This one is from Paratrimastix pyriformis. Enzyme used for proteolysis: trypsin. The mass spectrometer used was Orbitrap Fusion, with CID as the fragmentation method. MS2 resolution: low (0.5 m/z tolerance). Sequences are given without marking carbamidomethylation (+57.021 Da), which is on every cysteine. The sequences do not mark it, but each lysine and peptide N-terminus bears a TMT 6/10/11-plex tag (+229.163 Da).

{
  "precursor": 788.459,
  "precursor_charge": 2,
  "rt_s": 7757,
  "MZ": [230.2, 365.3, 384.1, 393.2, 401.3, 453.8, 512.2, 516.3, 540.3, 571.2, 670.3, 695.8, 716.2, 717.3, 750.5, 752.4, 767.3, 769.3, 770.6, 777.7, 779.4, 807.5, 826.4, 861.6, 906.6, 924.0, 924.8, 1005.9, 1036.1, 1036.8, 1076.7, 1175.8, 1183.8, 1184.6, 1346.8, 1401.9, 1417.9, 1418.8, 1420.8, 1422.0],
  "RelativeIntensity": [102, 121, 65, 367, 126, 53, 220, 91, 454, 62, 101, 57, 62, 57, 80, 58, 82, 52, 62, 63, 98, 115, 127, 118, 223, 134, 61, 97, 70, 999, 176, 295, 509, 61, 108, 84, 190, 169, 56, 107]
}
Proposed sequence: YFPLGVVAVPER - high
Molecular formula: C73[13C]4H119N16[15N]O18 | Calculated mass: 1574.9024 Da | Backbone bonds with an ion: 9 of 11 | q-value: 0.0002 | Organism: Paratrimastix pyriformis | Observed mass: 1574.903 Da | Order not shown by the fragments: P3-L4, P10-E11
Explained peaks: 365.3 (a1), 393.2 (b1), 401.3 (y3), 540.3 (b2), 670.3 (y6), 750.5 (b4), 752.4 (y7-NH3), 807.5 (b5), 826.4 (y8), 906.6 (b6), 1005.9 (b7), 1036.8 (y10), 1076.7 (b8), 1175.8 (b9), 1183.8 (y11), 1184.6 (y11 isotope), 1401.9 (b11)